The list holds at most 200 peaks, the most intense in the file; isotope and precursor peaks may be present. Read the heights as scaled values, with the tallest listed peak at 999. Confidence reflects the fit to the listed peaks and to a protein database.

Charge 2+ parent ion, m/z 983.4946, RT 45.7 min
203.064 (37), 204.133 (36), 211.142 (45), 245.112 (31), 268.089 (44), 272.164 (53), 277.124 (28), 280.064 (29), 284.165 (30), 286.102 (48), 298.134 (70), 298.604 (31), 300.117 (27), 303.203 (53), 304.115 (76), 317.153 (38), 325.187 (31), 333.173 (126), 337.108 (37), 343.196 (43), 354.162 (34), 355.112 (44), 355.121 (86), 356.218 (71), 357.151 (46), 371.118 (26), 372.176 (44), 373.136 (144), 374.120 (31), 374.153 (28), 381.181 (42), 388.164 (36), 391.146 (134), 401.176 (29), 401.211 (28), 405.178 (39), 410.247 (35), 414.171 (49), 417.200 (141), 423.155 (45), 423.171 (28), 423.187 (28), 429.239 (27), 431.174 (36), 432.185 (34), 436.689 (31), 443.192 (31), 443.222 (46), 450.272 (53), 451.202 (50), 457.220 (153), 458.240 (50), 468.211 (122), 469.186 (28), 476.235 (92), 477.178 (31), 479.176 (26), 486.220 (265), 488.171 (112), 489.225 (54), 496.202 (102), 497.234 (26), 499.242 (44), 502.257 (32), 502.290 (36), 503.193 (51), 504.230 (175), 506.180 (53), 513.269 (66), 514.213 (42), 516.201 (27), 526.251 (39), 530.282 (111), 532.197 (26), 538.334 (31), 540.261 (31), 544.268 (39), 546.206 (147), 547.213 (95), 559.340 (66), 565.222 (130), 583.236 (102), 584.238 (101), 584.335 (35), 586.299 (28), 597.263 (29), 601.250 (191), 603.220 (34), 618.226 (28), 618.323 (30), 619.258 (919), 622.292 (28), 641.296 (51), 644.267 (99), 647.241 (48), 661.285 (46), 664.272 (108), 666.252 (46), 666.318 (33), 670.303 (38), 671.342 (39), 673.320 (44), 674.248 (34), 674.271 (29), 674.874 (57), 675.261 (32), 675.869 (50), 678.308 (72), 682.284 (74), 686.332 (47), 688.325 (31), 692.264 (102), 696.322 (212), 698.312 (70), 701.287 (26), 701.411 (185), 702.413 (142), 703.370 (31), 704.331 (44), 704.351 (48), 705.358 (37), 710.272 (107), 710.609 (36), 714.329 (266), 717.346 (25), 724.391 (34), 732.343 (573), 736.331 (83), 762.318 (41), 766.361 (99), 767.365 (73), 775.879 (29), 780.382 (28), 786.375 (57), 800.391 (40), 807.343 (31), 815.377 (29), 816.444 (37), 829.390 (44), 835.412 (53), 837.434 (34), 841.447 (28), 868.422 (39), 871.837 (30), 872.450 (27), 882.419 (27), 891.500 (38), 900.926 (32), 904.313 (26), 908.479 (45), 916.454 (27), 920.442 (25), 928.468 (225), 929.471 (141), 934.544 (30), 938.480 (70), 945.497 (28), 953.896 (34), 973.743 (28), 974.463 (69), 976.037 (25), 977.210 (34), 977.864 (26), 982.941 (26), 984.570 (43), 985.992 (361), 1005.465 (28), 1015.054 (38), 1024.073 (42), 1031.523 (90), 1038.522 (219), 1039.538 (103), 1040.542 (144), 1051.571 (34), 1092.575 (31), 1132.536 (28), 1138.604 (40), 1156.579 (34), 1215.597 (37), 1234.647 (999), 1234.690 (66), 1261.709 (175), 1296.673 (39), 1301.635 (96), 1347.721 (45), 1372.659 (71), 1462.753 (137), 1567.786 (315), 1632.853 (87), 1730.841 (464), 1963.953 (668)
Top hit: DSTSLDIPVPDFTQFVGK
Certainty: 0.99
Elemental formula: C89H136N20O30
Calculated monoisotopic mass: 1964.9731 Da
Precursor mass error: +0.8 ppm
Matched intensity: 34%
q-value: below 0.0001
From protein: Glutamyl-tRNA(Gln) amidotransferase subunit A (gatA, B8GZJ5)
Organism: Caulobacter vibrioides
Observed mass: 1964.975 Da
Fragment matches: y2 204.133; y3 303.203; y4 450.272; y9 1038.522; y11 1234.647; y12 1347.721; y13 1462.753; b2 203.064; b3 304.115; b4 391.146; b5 504.230; b6 619.258; b7 732.343; b8 829.390; b9 928.468; b3-H2O 286.102; b4-H2O 373.136; b5-H2O 486.220; b6-H2O 601.250; b7-H2O 714.329; a5 476.235; a7 704.351; TSLD internal 417.200; PDFTQF internal 736.331; a7 M+1 705.358; b9 M+1 929.471

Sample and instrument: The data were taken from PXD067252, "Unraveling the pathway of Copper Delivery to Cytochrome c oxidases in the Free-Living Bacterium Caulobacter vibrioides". Biological source: Caulobacter vibrioides NA1000. The digestion used trypsin. MS instrument: timsTOF Pro.